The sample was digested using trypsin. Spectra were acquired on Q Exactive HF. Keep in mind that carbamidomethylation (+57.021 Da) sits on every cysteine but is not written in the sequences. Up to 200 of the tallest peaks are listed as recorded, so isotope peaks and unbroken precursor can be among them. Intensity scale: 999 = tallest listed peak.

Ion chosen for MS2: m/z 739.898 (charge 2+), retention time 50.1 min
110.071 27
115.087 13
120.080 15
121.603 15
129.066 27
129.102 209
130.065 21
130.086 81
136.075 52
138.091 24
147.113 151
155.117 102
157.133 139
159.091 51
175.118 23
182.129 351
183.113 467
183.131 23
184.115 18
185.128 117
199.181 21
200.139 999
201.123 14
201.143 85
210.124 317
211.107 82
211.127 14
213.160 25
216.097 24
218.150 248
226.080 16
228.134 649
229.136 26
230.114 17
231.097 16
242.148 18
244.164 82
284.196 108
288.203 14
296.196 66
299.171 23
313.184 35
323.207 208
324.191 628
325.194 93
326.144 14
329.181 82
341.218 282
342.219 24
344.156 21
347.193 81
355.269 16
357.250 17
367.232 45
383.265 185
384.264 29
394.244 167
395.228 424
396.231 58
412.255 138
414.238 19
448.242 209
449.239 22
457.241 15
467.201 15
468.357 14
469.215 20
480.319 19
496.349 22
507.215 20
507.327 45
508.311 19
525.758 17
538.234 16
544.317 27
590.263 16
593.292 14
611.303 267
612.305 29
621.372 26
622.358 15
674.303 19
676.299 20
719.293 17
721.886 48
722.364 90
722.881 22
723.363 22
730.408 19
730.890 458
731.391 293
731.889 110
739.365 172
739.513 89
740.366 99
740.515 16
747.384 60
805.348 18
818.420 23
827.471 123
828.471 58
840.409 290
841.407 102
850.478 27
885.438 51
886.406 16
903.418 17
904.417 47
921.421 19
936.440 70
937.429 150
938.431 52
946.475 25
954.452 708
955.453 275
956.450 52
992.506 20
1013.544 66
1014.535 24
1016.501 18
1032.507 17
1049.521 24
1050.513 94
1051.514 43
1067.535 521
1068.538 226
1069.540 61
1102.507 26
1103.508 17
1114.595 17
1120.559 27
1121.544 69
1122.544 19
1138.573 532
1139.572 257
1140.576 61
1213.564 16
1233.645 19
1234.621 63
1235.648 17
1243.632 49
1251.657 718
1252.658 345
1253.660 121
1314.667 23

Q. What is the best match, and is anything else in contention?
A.
* QVLALNTQYTEAK, 0.99

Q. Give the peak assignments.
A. y1+ (147.113), y2+ (218.150), y3+ (347.193), y4+ (448.242), y5+ (611.303), y7+ (840.409), y8+ (954.452), y9+ (1067.535), y10+ (1138.573), y11+ (1251.657), b2+ (228.134), b3+ (341.218), b4+ (412.255), y1-H2O+ (129.102), y1-NH3+ (130.086), y2-NH3+ (201.123), y3-H2O+ (329.181), y5-H2O+ (593.292), y8-H2O+ (936.440), y8-NH3+ (937.429), y8-NH3++ (469.215), y9-H2O+ (1049.521), y9-NH3+ (1050.513), y9-NH3++ (525.758), y10-H2O+ (1120.559), y10-NH3+ (1121.544), y11-H2O+ (1233.645), y11-NH3+ (1234.621), b2-H2O+ (210.124), b2-NH3+ (211.107), b3-H2O+ (323.207), b3-NH3+ (324.191), b4-H2O+ (394.244), b4-NH3+ (395.228), b5-H2O+ (507.327), b5-NH3+ (508.311), b6-H2O+ (621.372), b6-NH3+ (622.358), b8-H2O+ (850.478), b9-H2O+ (1013.544), b10-H2O+ (1114.595), b11-H2O+ (1243.632), b12-H2O+ (1314.667), a2+ (200.139), precursor-H2O++ (730.890), internal-LA-CO (157.133), internal-LA (185.128), internal-VL (213.160), internal-NT (216.097), internal-TQ (230.114), internal-TE (231.097), internal-VLA (284.196), internal-ALN (299.171), internal-NTQ-H2O (326.144), internal-NTQ (344.156), internal-LNTQ (457.241), Y immonium (136.075), a2+ isotope (201.143), b2-H2O+ isotope (211.127), b2+ isotope (229.136), b3-NH3+ isotope (325.194), b3+ isotope (342.219), b4-NH3+ isotope (396.231), y5+ isotope (612.305), precursor-H2O++ isotope (731.391), precursor-H2O++ 2nd isotope (731.889), y7+ isotope (841.407), y8-NH3+ isotope (938.431), y8+ isotope (955.453), y8+ 2nd isotope (956.450), y9-NH3+ isotope (1051.514), y9+ isotope (1068.538), y9+ 2nd isotope (1069.540), y10-NH3+ isotope (1122.544), y10+ isotope (1139.572), y10+ 2nd isotope (1140.576), y11+ isotope (1252.658), y11+ 2nd isotope (1253.660)

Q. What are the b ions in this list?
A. b2, b3 and b4.

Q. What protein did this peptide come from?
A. Myosin heavy chain, non-muscle (A0A7M7PWB7), residues 1376 to 1388; number of other genes with the same peptide: 3.